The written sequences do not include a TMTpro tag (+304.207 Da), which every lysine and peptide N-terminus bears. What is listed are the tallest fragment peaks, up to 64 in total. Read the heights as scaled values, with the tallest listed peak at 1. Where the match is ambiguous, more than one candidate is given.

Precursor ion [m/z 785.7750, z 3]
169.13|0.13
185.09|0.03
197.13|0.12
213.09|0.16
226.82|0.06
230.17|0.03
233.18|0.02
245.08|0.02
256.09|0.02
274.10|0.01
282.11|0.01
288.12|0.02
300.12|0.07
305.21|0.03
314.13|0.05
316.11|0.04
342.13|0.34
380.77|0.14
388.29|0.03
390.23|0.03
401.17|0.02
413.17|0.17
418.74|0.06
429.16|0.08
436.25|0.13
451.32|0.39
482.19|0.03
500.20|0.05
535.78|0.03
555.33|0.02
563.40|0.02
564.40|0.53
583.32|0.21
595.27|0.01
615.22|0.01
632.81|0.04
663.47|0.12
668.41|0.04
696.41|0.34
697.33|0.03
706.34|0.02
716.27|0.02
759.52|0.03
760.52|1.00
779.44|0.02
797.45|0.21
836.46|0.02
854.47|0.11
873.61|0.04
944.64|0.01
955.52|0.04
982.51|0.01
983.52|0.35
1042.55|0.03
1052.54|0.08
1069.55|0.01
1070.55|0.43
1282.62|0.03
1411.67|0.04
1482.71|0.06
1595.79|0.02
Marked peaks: int PV-CO (169.13); int SP (185.09); int PV (197.13); int PD (213.09); int DE (245.08); int GES-H2O (256.09); int GES (274.10); int SPD-H2O (282.11); int TGE (288.12); int SPD (300.12); cleaved tag (305.21); int ESP (314.13); int DEA (316.11); int PDE (342.13); y4 2+ (380.77); int PDEA (413.17); int ESPD (429.16); b1 (436.25); y1 (451.32); a2 (555.33); y2 (564.40); b2 (583.32); y3 (663.47); a3 (668.41); b3 (696.41); y4 (760.52); b4-H2O (779.44); b4 (797.45); b5-H2O (836.46); b5 (854.47); y5 (873.61); y6 (944.64); a6 (955.52); b6 (983.52); a7 (1042.55); b7-H2O (1052.54); b7 (1070.55); b9 (1282.62); b10 (1411.67); b11 (1482.71); b12 (1595.79)
Best match: MFITGESPDEALPVLK
Chance of being right: 0.99
Mass error: -0.9 ppm; Protein match: L-glutamate gamma-semialdehyde dehydrogenase (putA, Q6MNK1); Protein positions: 114-129; Organism: Bdellovibrio bacteriovorus; Measured neutral mass: 2354.303 Da

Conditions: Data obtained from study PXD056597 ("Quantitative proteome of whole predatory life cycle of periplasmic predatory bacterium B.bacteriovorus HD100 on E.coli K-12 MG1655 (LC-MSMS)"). The sample is from Bdellovibrio bacteriovorus HD100. Sample details: strain: HD100 and K-12 MG1655; material: cell pellet; genotype: wild type; medium: Ca/HEPES buffer. Peptides were produced with trypsin as the protease. Source instrument: Orbitrap Fusion Lumos.